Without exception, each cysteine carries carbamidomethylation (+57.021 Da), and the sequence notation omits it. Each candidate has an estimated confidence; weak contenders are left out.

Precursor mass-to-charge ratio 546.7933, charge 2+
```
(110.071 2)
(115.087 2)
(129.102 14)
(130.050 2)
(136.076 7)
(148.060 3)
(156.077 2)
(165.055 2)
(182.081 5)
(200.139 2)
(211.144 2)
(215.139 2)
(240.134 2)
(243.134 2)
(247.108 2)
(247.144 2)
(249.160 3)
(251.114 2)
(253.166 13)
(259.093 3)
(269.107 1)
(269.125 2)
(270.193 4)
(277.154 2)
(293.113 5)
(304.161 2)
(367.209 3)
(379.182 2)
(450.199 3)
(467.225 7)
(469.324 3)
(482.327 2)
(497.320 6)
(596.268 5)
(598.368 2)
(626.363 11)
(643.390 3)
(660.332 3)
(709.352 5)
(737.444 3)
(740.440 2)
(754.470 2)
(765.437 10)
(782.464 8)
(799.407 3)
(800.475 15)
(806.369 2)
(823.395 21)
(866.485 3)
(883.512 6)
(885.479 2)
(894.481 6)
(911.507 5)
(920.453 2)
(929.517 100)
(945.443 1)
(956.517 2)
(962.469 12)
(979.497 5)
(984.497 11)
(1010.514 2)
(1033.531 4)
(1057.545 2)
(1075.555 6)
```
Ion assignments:
182.081: y1 +Y
467.225: y3 +RE
596.268: y4 +E
709.352: y5 +I
823.395: y6 +N
979.497: y7 +R
270.193: b2 +LR
497.320: b4 +NI
626.363: b5 +E
782.464: b6 +R
911.507: b7 +E
293.113: y2-H2O
450.199: y3-NH3
806.369: y6-NH3
962.469: y7-NH3
253.166: b2-NH3
367.209: b3-NH3
765.437: b6-NH3
894.481: b7-NH3
469.324: a4
598.368: a5
754.470: a6
883.512: a7
136.076: imm Y
Potential peptides: {"LRNIEREY": "50%", "IRNIEREY": "50%"}
These differ only by I and L, which have the same mass.
Neutral mass: 1091.572 Da

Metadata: The sample originates from Caenorhabditis elegans. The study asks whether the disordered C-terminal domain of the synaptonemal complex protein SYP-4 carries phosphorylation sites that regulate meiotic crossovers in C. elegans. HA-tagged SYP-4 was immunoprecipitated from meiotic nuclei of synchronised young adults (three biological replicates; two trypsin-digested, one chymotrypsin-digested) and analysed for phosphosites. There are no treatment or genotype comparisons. Proteolysis: chymotrypsin.